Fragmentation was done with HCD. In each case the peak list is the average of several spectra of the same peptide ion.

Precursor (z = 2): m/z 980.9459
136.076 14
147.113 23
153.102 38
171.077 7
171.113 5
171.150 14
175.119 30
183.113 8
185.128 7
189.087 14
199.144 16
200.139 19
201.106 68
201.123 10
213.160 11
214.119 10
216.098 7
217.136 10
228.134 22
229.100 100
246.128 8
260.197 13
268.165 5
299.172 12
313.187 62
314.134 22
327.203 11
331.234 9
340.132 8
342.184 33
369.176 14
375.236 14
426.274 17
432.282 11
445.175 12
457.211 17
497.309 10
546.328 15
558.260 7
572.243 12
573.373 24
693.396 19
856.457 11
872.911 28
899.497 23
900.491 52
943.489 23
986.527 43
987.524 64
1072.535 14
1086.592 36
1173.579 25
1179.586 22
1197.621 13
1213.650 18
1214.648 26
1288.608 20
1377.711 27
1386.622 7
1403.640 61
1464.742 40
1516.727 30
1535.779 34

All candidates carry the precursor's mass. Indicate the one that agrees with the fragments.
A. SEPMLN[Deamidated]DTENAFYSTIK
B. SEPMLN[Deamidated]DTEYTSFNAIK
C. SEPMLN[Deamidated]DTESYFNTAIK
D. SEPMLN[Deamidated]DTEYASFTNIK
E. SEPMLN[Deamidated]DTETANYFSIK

C
Matched b and y ions per candidate: 12 for A, 13 for B, 17 for C, 12 for D and 12 for E.

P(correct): 0.99
Interpreted peaks:
| m/z | ion |
|---|---|
| 136.076 | Imm-Y |
| 147.113 | y1 |
| 189.087 | a2 |
| 260.197 | y2 |
| 314.134 | b3 |
| 331.234 | y3 |
| 342.184 | int(PML) |
| 432.282 | y4 |
| 445.175 | b4 |
| 457.211 | int(PMLN[Deamidated]) |
| 546.328 | y5 |
| 558.260 | b5 |
| 572.243 | int(PMLN[Deamidated]D) |
| 693.396 | y6 |
| 856.457 | y7 |
| 872.911 | y15²⁺ |
| 943.489 | y8 |
| 1072.535 | y9 |
| 1173.579 | y10 |
| 1288.608 | y11 |
| 1403.640 | y12 |
| 1516.727 | y13 |